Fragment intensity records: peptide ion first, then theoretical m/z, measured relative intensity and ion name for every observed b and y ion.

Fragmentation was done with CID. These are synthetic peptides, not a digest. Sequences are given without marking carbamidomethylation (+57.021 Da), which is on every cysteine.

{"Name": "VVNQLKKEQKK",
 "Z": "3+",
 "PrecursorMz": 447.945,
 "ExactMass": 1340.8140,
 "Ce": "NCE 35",
 "mz_array": [598.362,405.763,534.314,682.425,147.113,341.716,515.324,554.330,403.266,313.187,532.309,394.753,199.144,810.520,275.208,939.562,621.880,1067.621,330.706,660.404,202.137,470.285,451.295,788.499,138.108,901.583],
 "intensity_array": [100,48,33,26,22,19,13,7,6,5,5,5,3,3,3,2,1,1,1,1,1,1,1,1,1,1],
 "assignment": ["b10++","b7++","b9++","b6","y1","b6++","y8++","b5","y3","b3","y4","y6++","b2","b7","y2","b8","y10++","b9","y5++","y5","y3++","b8++","y7++","y6","y2++","y7"]}

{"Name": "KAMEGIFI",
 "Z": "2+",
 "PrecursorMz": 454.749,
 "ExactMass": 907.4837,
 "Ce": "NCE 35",
 "mz_array": [630.328,777.396,279.170,389.202,132.102,578.318,331.180,517.244,460.222,709.359,392.254,200.139,780.396,315.668,259.126],
 "intensity_array": [100,80,80,13,6,4,4,1,1,1,1,1,1,1,1],
 "assignment": ["b6","b7","y2","b7++","y1","y5","b3","b5","b4","y6","y3","b2","y7","b6++","b5++"]}

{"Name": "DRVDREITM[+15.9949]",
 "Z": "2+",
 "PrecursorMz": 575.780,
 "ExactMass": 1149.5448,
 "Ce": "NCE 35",
 "mz_array": [518.266,486.231,509.228,493.257,665.329,442.733,386.191,267.101,879.424,371.204,985.506,272.135,642.332,780.356,321.670,166.053,771.374,380.185,333.168,884.458,440.216],
 "intensity_array": [100,55,22,19,13,8,7,4,3,3,3,3,2,2,2,2,1,1,1,1,1],
 "assignment": ["y8++","b4","y4","b8++","y5","b7++","b6++","y2","y7","b3","b8","b2","b5","y6","b5++","y1","b6","y3","y5++","b7","y7++"]}

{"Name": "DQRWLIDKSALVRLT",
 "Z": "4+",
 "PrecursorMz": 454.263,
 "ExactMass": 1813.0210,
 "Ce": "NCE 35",
 "mz_array": [558.343,501.801,350.182,488.319,607.320,614.885,372.564,389.251,663.862,293.640,699.357,586.273,406.724,565.662,442.910,410.259,601.403,301.205,244.093,528.285,400.194,444.287,244.663,567.005,405.216,759.472,812.441,571.801,472.285,707.924,527.967,380.240,672.440,927.468,233.150,475.933,352.526,200.601,381.537,464.238,296.527,887.567,195.129,791.447,713.396,785.975,1002.594],
 "intensity_array": [100,47,32,24,21,16,16,12,11,10,10,10,8,7,7,6,4,4,4,4,4,4,4,3,3,2,2,2,2,2,2,1,1,1,1,1,1,1,1,1,1,1,1,1,1,1,1],
 "assignment": ["y10++","y9++","b5++","y4","b10++","y11++","y10+++","y3","b11++","b4++","b5","b4","b6++","b14+++","b11+++","y11+++","y5","y5++","b2","b8++","b3","y8++","y4++","y14+++","b10+++","y7","b6","b9++","y12+++","y12++","b13+++","y7++","y6","b7","y2","b12+++","b8+++","b3++","b9+++","b7++","y8+++","y8","y3++","b13++","b12++","y13++","y9"]}

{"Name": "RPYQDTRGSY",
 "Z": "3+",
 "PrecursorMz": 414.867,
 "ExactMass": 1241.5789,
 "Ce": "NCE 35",
 "mz_array": [495.220,254.161,531.260,698.310,273.145,182.081,459.233,292.145,583.283,381.182,330.659,482.236,326.135,349.659,487.744,545.283,269.113,660.310,417.224,543.746,209.116,826.369,413.688,241.622],
 "intensity_array": [100,66,28,20,17,10,7,6,6,5,5,3,3,2,2,2,1,1,1,1,1,1,1,1],
 "assignment": ["y8++","b2","b9++","y6","b4++","y1","b7++","y5++","y5","b6++","b5++","y4","y3","y6++","b8++","b4","y2","b5","b3","y9++","b3++","y7","y7++","y4++"]}

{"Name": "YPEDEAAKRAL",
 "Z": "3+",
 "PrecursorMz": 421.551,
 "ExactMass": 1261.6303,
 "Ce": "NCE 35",
 "mz_array": [550.291,501.764,379.730,315.208,437.243,505.193,261.123,634.235,244.171,558.372,566.275,487.335,359.240,279.690,390.166,758.452,629.409,873.479,705.273,132.102,530.757,203.139,776.310,1002.521],
 "intensity_array": [100,20,6,5,3,3,2,1,1,1,1,1,1,1,1,1,1,1,1,1,1,1,1,1],
 "assignment": ["y10++","y9++","y7++","y6++","y8++","b4","b2","b5","y4++","y5","b10++","y4","y3","y5++","b3","y7","y6","y8","b6","y1","b9++","y2","b7","y9"]}

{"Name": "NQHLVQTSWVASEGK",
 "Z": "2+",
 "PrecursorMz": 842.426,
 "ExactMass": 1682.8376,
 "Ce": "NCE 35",
 "mz_array": [721.375,1191.600,1092.532,1304.684,964.473,592.320,493.252,776.394,1193.606,863.426,491.246,720.379,1441.743,380.168,1264.643,821.426,590.314,420.209,1480.718,1094.538,785.405,908.458,1351.675,1537.739,333.177,769.373,676.341,597.307,547.773,740.863,243.109,632.825,432.217,546.770,596.304,411.217],
 "intensity_array": [100,60,45,30,24,20,20,19,14,13,12,11,11,10,10,9,9,7,6,6,5,4,2,2,1,1,1,1,1,1,1,1,1,1,1,1],
 "assignment": ["y13++","y11","y10","y12","y9","b5","b4","y7","b10","y8","y5","b6","y13","b3","b11","b7","y6","y4","b13","b9","y14++","b8","b12","b14","y3","b14++","b12++","b10++","b9++","b13++","b2","b11++","y8++","y10++","y11++","b7++"]}

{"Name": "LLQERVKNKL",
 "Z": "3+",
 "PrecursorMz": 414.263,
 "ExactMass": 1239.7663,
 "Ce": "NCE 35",
 "mz_array": [507.806,564.348,555.343,227.175,443.777,379.256,491.296,434.274,374.240,355.234,484.277,502.335,132.102,260.197,320.692,601.403,739.446,867.541,640.378,301.205,757.504,251.671,981.584,886.547,1014.605],
 "intensity_array": [100,57,19,11,11,6,3,2,1,1,1,1,1,1,1,1,1,1,1,1,1,1,1,1,1],
 "assignment": ["y8++","y9++","b9++","b2","y7++","y6++","b8++","b7++","y3","b3","b4","y4","y1","y2","b5++","y5","b6","b7","b5","y5++","y6","y4++","b8","y7","y8"]}

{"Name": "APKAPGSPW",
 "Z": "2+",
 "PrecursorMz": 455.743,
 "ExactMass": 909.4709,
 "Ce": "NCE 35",
 "mz_array": [302.150,609.336,420.224,353.698,543.256,368.229,742.388,614.293,297.192,205.097,522.303,389.182,169.097,839.441,465.282,706.388,371.698,305.171,233.145],
 "intensity_array": [100,88,53,25,21,20,14,9,6,4,4,3,3,2,2,1,1,1,1],
 "assignment": ["y2","b7","y8++","b8++","y5","b4","y7","y6","b3","y1","b6","y3","b2","y8","b5","b8","y7++","b7++","b5++"]}